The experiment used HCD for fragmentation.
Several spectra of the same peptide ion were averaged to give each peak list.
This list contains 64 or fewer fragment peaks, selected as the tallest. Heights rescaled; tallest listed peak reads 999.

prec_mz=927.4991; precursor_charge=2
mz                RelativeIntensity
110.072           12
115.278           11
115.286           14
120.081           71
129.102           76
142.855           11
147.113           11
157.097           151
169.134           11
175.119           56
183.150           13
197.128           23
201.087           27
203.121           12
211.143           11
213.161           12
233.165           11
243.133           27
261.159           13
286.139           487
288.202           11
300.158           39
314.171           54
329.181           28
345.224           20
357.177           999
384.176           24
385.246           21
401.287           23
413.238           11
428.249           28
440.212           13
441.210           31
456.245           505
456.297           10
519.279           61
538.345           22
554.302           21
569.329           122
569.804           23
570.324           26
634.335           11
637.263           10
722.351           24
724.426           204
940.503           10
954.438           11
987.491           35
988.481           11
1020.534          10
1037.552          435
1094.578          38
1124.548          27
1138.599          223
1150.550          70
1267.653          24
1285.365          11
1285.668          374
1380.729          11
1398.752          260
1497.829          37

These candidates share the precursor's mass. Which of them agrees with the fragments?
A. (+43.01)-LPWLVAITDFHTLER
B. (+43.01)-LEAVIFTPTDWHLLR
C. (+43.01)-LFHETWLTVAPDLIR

B, peptide (+43.01)-LEAVIFTPTDWHLLR.

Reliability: confident
Matched peaks: y1 = 175.119, y2 = 288.202, y3 = 401.287, y4 = 538.345, y5 = 724.426, y7 = 940.503, y8 = 1037.552, y8^2 = 519.279, y9 = 1138.599, y9^2 = 569.804, y10 = 1285.668, y11 = 1398.752, y12 = 1497.829, b1 = 157.097, b2 = 286.139, b3 = 357.177, b4 = 456.245, b5 = 569.329, y8-NH3 = 1020.534, y10-H2O = 1267.653, y10-H2O^2 = 634.335, y11-H2O = 1380.729, a1 = 129.102, a3 = 329.181, a4 = 428.249, EA internal = 201.087, VI internal = 213.161, IF-CO internal = 233.165, IF internal = 261.159, EAV internal = 300.158, EAVI internal = 413.238, PTDWH internal = 637.263, imm(H) = 110.072, imm(F) = 120.081, b5+i = 570.324